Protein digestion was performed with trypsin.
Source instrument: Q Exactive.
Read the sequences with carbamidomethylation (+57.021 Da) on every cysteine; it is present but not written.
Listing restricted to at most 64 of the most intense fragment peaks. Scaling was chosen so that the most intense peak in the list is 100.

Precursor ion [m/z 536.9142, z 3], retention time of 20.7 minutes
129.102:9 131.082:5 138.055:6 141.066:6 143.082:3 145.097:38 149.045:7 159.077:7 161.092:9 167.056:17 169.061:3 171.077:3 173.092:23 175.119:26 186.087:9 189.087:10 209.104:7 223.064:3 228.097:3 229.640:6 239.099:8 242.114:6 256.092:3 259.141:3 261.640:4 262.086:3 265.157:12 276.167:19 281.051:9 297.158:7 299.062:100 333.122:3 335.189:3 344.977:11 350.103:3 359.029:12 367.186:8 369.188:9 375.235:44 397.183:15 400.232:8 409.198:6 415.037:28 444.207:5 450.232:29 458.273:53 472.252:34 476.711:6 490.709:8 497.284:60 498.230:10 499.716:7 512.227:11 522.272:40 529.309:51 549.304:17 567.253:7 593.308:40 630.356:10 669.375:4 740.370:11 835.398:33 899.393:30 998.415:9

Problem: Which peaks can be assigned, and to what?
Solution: 175.119: y1, 276.167: y2, 375.235: y3, 522.272: y4, 261.640: y4^2, 593.308: y5, 297.158: y5^2, 189.087: b2, 397.183: b4, 498.230: b5, 259.141: y2-17, 458.273: y4-64, 229.640: y4-64^2, 529.309: y5-64, 265.157: y5-64^2, 630.356: y6-64, 367.186: y7-18^2, 171.077: b2-18, 242.114: b3-18, 567.253: b6-18, 998.415: b11-18, 499.716: b11-18^2, 161.092: a2, 369.188: a4

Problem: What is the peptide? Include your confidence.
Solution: TSAHTSTGDGTAM(ox)VTR
Probability: 0.99